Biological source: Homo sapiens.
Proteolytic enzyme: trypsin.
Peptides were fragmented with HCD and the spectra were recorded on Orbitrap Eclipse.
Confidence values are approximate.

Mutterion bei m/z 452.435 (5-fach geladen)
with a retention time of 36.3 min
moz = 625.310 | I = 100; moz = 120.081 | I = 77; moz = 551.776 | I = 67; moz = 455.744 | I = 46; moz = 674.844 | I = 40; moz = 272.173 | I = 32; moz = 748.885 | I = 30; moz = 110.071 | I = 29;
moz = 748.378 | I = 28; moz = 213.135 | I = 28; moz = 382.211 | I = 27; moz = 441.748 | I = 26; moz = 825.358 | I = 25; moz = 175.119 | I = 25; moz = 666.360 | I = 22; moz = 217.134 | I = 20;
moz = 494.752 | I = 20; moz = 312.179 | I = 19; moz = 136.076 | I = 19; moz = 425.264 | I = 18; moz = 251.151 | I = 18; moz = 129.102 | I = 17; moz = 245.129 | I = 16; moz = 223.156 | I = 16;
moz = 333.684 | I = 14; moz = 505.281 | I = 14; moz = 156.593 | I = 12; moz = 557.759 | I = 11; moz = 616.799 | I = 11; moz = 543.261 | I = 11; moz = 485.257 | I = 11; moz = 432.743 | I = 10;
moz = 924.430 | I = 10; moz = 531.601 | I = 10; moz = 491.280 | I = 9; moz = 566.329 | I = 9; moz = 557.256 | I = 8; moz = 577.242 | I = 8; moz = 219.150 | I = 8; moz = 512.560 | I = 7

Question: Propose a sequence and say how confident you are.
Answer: {"HIKTGEPFVFNYREDLHR": 0.99}

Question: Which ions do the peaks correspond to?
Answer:
110.071: immonium H
120.081: immonium F
136.076: immonium Y
156.593: y2²⁺
175.119: y1
213.135: y3²⁺
217.134: internal-PF-CO
223.156: a2
245.129: internal-PF
251.151: b2
312.179: y2
333.684: b6²⁺
382.211: b7²⁺
425.264: y3
455.744: b8²⁺
494.752: y7²⁺
505.281: b9²⁺
531.601: y12³⁺
543.261: y8-NH3²⁺
551.776: y8²⁺
616.799: y9-NH3²⁺
625.310: y9²⁺
666.360: b6
674.844: y10²⁺
748.378: y11²⁺
748.885: y11²⁺ isotope

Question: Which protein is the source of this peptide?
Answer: Cotranscriptional regulator ARB2A (ARB2A, Q8WUF8), residues 75 to 92.